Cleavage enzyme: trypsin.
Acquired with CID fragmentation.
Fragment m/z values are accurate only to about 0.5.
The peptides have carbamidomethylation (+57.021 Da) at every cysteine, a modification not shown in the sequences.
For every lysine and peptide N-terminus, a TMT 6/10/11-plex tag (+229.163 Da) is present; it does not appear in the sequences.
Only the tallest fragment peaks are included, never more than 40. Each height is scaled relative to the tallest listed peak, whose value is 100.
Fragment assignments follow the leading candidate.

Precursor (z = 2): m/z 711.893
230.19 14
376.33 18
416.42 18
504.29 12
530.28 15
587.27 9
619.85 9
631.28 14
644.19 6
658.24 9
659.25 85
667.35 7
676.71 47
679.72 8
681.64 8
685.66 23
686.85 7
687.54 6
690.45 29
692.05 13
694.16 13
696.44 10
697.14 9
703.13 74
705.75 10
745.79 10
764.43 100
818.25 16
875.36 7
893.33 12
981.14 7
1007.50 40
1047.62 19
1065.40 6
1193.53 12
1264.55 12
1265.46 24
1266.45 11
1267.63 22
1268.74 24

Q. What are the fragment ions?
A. y1 = 376.33, b1 = 416.42, y2 = 504.29, b2 = 530.28, a3 = 631.28, b3 = 659.25, y3 = 667.35, precursor-18^2 = 703.13, y4 = 764.43, y5-18 = 875.36, y5 = 893.33, y6 = 1007.50, b6 = 1047.62

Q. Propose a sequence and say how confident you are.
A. WNEPYQK [near certain, 99%]

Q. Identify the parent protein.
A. Tubby-related protein 4 (Tulp4, Q9JIL5), residues 90 to 96.